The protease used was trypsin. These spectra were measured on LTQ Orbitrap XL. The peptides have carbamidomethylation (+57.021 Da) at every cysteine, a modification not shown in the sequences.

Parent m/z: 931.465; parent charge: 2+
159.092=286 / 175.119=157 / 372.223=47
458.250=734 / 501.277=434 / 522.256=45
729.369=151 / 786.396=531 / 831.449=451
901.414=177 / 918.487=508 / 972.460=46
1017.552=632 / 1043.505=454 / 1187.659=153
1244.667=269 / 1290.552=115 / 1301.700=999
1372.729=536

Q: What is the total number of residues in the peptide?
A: It contains 17 residues.

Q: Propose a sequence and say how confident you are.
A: ESSWAGGGIVSPLYPWR 99%

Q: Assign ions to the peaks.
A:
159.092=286 immonium W / 175.119=157 y(1) / 372.223=47 ?
458.250=734 y(3) / 501.277=434 ? / 522.256=45 ?
729.369=151 ? / 786.396=531 ? / 831.449=451 y(6)
901.414=177 ? / 918.487=508 y(7) / 972.460=46 ?
1017.552=632 y(8) / 1043.505=454 ? / 1187.659=153 y(10)
1244.667=269 y(11) / 1290.552=115 ? / 1301.700=999 y(12)
1372.729=536 y(13)

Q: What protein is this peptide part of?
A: Glycine oxidase (thiO, Q88Q83), residues 39 to 55.

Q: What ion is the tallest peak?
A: Ion: y(12). m/z: 1301.700. Corresponds to the last 12 residues (GGGIVSPLYPWR), charge 1+.

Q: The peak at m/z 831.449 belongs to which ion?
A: The signal at m/z 831.449 is annotated y(6): the last 6 residues (PLYPWR), charge 1+.